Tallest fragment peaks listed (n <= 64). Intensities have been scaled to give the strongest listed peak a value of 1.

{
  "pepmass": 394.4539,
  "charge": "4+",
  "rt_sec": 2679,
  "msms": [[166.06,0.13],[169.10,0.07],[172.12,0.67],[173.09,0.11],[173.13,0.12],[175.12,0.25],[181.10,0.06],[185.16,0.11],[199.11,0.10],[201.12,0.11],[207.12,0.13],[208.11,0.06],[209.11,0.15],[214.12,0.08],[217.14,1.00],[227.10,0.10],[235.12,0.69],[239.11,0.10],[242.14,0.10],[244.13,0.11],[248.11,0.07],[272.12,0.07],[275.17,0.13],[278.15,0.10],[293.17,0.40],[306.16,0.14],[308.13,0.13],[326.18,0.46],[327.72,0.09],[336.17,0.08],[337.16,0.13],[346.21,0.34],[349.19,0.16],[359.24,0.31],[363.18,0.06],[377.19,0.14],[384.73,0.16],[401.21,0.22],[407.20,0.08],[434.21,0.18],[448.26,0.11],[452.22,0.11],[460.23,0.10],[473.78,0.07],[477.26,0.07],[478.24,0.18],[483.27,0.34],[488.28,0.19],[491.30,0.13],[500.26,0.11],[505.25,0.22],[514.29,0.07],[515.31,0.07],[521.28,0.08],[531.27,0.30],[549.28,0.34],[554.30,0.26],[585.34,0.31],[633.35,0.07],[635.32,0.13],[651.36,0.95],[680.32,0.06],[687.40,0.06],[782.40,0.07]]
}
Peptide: VTTEQRDSLAAPMR
Match confidence: 45%
Close rivals: something else (55%)
Observed mass: 1573.786 Da
Annotation:
175.12	y_1
349.19	b_6-H2O++
306.16	y_2
635.32	b_12++
173.13	a_2
500.26	y_9-NH3++
201.12	b_2

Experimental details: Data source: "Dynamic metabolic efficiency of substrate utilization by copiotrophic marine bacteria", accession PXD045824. Species in the dataset: Alteromonas macleodii and Ruegeria pomeroyi DSS-3. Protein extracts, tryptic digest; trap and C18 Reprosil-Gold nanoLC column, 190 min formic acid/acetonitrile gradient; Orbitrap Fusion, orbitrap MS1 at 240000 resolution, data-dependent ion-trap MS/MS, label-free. Conditions of this sample: strain: DSS-3; material: cells; medium: glucose + acetate. Protein cleavage by trypsin. The mass spectrometer used for acquisition was Orbitrap Fusion.